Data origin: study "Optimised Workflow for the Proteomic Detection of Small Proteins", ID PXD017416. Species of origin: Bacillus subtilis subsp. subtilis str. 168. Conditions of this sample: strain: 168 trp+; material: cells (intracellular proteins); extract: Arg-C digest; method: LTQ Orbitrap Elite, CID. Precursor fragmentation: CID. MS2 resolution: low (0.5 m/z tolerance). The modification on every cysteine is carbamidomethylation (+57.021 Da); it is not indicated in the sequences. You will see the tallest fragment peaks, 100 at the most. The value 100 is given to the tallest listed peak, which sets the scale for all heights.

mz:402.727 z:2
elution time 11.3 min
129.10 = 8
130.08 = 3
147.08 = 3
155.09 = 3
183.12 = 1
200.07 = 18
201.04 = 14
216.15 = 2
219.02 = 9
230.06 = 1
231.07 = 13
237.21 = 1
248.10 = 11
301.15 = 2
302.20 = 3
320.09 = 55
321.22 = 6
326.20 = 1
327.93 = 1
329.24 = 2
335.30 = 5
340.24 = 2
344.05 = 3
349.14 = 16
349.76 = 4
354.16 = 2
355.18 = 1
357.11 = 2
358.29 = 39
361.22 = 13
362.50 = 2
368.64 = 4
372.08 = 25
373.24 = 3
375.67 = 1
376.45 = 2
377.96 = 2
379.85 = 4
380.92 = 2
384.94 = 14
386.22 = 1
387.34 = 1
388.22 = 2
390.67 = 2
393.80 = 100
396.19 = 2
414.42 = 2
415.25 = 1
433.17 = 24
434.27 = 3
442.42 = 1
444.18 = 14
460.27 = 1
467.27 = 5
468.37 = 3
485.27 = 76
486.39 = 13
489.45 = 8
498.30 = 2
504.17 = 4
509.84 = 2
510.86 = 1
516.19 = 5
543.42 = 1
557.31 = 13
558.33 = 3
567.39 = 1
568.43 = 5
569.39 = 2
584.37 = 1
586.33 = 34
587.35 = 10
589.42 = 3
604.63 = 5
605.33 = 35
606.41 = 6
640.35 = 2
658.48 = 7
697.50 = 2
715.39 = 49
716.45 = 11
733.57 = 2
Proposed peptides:
- AKTALTEA (near certain)
Modifications: none; Formula: C34H61N9O13; Cleavages seen: 6 of 7; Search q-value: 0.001; Order taken from the database: A1-K2
Assigned peaks:
m/z 200.07: b2
m/z 219.02: y2
m/z 320.09: y3
m/z 354.16: b4-H2O
m/z 358.29: b7(2+) or y7-H2O(2+)
m/z 372.08: b4
m/z 373.24: b4 isotope
m/z 393.80: prec-H2O(2+)
m/z 433.17: y4
m/z 434.27: y4 isotope
m/z 467.27: b5-H2O
m/z 485.27: b5
m/z 486.39: b5 isotope
m/z 504.17: y5
m/z 586.33: b6
m/z 587.35: b6 isotope
m/z 605.33: y6
m/z 606.41: y6 isotope
m/z 715.39: b7
m/z 716.45: b7 isotope